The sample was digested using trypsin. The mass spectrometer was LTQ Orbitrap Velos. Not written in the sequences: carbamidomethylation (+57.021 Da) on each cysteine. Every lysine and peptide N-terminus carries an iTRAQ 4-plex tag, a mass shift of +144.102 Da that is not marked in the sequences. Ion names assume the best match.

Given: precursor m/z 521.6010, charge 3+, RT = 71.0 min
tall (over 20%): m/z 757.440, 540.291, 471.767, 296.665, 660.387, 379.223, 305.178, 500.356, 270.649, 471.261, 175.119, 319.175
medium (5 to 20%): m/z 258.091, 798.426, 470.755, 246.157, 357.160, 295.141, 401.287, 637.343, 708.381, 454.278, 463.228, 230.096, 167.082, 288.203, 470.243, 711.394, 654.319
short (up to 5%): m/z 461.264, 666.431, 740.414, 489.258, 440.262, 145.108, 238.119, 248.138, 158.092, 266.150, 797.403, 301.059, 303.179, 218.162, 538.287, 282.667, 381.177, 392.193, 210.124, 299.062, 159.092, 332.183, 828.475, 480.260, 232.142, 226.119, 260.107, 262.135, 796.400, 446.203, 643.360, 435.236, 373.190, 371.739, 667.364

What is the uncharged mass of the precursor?
Subtract 1.00728 from the m/z and multiply the result by 3: 1561.781 Da.

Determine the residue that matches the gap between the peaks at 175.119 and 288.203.
The gap comes to 113.084. The residue that fits is leucine or isoleucine (L/I), residue mass 113.084.

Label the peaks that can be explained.
tag ion = 145.108, y1-NH3 = 158.092, y1 = 175.119, a1 = 218.162, int(PQ) = 226.119, int(PC-CO) = 230.096, b1 = 246.157, int(PC) = 258.091, int(CV) = 260.107, int(PAP) = 266.150, y2 = 288.203, int(PCV) = 357.160, int(CVL) = 373.190, y6++ = 379.223, y3 = 401.287, int(PCVL) = 470.243, y4 = 500.356, b4-H3PO4 = 540.291, b5-H3PO4 = 637.343, y5-NH3 = 643.360, y5 = 660.387, b6-H3PO4 = 708.381, y6-NH3 = 740.414, y6 = 757.440, y7 = 828.475

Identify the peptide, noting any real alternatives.
TPQS(ph)PAPCVLLR - secure, 99%

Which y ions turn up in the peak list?
y1, y2, y3, y4, y5, y6 and y7.

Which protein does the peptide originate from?
FH1/FH2 domain-containing protein 1 (FHOD1, Q9Y613), residues 495 to 506.

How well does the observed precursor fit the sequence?
Error +0.1 ppm vs. calculated m/z 521.6009.

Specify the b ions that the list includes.
b1.